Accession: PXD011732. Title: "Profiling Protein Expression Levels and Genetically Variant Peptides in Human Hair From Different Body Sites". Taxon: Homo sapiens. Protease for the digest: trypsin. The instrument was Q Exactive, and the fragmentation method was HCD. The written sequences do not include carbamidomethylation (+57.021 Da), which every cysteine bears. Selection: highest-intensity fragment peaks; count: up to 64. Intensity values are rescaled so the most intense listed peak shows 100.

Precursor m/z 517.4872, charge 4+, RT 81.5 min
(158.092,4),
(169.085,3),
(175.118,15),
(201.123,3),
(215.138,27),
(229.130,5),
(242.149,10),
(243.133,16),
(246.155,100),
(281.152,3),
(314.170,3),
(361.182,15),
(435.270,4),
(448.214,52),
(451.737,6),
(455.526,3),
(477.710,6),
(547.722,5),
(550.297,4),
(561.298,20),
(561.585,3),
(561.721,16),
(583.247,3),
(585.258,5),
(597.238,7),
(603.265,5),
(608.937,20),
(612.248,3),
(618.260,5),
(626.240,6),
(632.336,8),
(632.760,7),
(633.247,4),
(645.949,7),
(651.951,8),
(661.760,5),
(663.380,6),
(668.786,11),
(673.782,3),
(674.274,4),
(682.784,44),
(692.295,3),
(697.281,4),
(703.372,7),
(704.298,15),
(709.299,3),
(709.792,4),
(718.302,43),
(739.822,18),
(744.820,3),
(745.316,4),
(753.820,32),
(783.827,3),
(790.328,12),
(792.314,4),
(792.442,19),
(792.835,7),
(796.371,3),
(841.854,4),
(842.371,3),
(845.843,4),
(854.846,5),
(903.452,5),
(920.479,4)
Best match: LEAAVAEAEQQGEAALSDAR and a calcium ion in place of two protons (+37.947 Da), position not fixed by the fragments (confidence 0.90)
Taxon: Homo sapiens; Precursor neutral mass: 2065.920 Da
Peak annotations:
(158.092,4) y1-17,
(169.085,3) none,
(175.118,15) y1,
(201.123,3) int LS,
(215.138,27) a2,
(229.130,5) y2-17,
(242.149,10) int AAV,
(243.133,16) b2,
(246.155,100) y2,
(281.152,3) y5^2+,
(314.170,3) b3,
(361.182,15) y3,
(435.270,4) none,
(448.214,52) y4,
(451.737,6) none,
(455.526,3) none,
(477.710,6) none,
(547.722,5) none,
(550.297,4) none,
(561.298,20) y5,
(561.585,3) none,
(561.721,16) none,
(583.247,3) none,
(585.258,5) none,
(597.238,7) none,
(603.265,5) none,
(608.937,20) none,
(612.248,3) none,
(618.260,5) none,
(626.240,6) none,
(632.336,8) y6,
(632.760,7) none,
(633.247,4) none,
(645.949,7) none,
(651.951,8) none,
(661.760,5) none,
(663.380,6) none,
(668.786,11) none,
(673.782,3) none,
(674.274,4) none,
(682.784,44) none,
(692.295,3) y13^2+,
(697.281,4) none,
(703.372,7) y7,
(704.298,15) none,
(709.299,3) none,
(709.792,4) none,
(718.302,43) none,
(739.822,18) none,
(744.820,3) none,
(745.316,4) none,
(753.820,32) none,
(783.827,3) none,
(790.328,12) none,
(792.314,4) none,
(792.442,19) none,
(792.835,7) none,
(796.371,3) none,
(841.854,4) none,
(842.371,3) none,
(845.843,4) none,
(854.846,5) none,
(903.452,5) none,
(920.479,4) none